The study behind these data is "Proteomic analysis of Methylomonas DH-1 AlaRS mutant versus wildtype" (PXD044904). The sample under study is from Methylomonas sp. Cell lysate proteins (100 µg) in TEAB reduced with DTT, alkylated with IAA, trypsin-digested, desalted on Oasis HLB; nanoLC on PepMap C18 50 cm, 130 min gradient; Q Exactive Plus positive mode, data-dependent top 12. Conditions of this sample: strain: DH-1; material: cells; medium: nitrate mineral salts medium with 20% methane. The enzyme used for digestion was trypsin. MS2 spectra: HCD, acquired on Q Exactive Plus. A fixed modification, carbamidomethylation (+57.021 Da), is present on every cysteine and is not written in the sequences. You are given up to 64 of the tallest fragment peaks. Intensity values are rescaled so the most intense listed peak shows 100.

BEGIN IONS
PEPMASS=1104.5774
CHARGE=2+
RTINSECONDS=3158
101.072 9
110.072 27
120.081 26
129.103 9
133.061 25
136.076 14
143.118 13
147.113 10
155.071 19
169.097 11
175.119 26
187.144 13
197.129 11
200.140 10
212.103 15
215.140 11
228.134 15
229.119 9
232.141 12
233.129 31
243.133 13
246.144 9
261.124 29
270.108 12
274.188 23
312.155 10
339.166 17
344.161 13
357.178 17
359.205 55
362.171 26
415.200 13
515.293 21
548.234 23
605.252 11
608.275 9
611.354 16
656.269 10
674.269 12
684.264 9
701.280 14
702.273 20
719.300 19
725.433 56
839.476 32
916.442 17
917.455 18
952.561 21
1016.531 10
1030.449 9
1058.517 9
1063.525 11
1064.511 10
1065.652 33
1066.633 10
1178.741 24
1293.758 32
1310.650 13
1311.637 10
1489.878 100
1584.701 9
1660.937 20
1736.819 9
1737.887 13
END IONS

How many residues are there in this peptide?
21 residues long.

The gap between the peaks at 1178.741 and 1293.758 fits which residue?
It works out to 115.017, which fits aspartate (D) (residue mass 115.027).

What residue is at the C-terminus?
Arginine, i.e. R.

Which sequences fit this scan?
* PYTADGNPVDILLNPLGVPSR (0.90)

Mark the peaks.
175.12 → y1
359.21 → y3
515.29 → y5
725.43 → y7
839.48 → y8
952.56 → y9
1065.65 → y10
1178.74 → y11
1293.76 → y12
1489.88 → y14
1660.94 → y16
261.12 → b2
362.17 → b3
548.23 → b5
605.25 → b6
719.30 → b7
1030.45 → b10
611.35 → y6-NH3
344.16 → b3-H2O
415.20 → b4-H2O
701.28 → b7-H2O
702.27 → b7-NH3
233.13 → a2
197.13 → internal PV
200.14 → internal LN-CO
212.10 → internal NP
228.13 → internal LN
229.12 → internal DI
312.16 → internal PVD
136.08 → Y immonium

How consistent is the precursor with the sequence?
Computed m/z 1104.5866, giving -8.3 ppm error.